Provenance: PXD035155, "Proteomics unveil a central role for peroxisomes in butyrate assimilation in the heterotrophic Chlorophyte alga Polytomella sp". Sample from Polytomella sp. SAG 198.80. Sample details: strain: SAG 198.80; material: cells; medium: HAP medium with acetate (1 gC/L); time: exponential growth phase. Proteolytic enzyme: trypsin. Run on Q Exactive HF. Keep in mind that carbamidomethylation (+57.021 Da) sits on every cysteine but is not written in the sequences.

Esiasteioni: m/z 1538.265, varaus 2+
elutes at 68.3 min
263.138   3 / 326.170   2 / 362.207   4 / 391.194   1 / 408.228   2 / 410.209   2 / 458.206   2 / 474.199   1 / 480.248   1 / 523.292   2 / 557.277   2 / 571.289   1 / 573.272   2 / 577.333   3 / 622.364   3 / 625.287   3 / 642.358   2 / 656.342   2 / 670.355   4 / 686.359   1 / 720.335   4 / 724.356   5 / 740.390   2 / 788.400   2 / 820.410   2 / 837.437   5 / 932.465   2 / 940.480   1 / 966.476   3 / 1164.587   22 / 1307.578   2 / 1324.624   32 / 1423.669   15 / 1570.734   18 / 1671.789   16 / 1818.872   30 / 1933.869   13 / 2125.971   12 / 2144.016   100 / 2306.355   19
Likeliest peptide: YVVLFFYPLDFTFVCPTEIVAYSER
Confidence: confident, 99%
Molecular formula: C150H211N29O39S
Calculated monoisotopic mass: 3074.5140 Da
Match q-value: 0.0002
Precursor neutral mass: 3074.515 Da
Order not shown by the fragments: Y1-V2, L4-F5, F6-Y7, P8-L9, P16-T17, A21-Y22, S23-R25
Assignments: 263.138 -> b2, 326.170 -> int(PLD), 362.207 -> b3, 391.194 -> y3, 458.206 -> int(FFY), 571.289 -> int(LFFY), 622.364 -> b5, 625.287 -> y5, 724.356 -> y6, 820.410 -> y7-NH3, 837.437 -> y7, 932.465 -> b7, 966.476 -> y8, 1164.587 -> y10, 1307.578 -> y11-NH3, 1324.624 -> y11, 1423.669 -> y12, 1570.734 -> y13, 1671.789 -> y14, 1818.872 -> y15, 1933.869 -> y16, 2125.971 -> y18-H2O, 2144.016 -> y18